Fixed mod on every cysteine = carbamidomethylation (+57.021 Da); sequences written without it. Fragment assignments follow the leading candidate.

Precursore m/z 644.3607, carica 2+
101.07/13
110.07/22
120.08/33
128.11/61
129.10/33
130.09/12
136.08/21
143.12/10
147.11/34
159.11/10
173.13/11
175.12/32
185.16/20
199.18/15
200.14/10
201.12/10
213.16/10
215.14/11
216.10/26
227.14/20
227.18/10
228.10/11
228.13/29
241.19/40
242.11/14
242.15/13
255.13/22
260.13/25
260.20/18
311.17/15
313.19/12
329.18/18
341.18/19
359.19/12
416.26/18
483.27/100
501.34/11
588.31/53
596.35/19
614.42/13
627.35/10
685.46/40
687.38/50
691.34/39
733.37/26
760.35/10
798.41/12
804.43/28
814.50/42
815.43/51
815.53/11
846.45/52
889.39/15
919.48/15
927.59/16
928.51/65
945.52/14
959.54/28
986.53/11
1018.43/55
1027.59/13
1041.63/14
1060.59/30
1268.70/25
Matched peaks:
- y_1 +K, 147.11
- y_2 +L, 260.20
- y_7, 733.37
- y_8 +I, 846.45
- y_9 +L, 959.54
- y_10 +T, 1060.59
- b_2 +IN, 228.13
- b_3 +T, 329.18
- y_1-H2O, 129.10
- y_1-NH3, 130.09
- b_3-H2O, 311.17
- a_2, 200.14
Possible sequences: {"INTLIEEAGSLK": "99%"}
Modified residues: none
Chemical formula: C56H98N14O20
Calculated mass: 1286.7082 Da
Precursor error: -1.0 ppm
Intensity explained: 20%
Backbone bonds with an ion: 6 of 11
Order not fixed by the main ion series: I1-N2, E6-S10

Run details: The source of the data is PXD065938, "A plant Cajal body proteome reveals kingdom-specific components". Sample organism: Nicotiana benthamiana. Conditions of this sample: material: leaf nuclear fractions and isolated Cajal bodies; extract: fluorescence-activated sorted nuclei and particles, crosslink reversed; method: label-free, Orbitrap Exploris 480, top20 HCD; pooled peak list. The proteins underwent trypsin digestion. These are deconvoluted peaks, so an ion of higher charge, the precursor included, can appear at its 1+ m/z.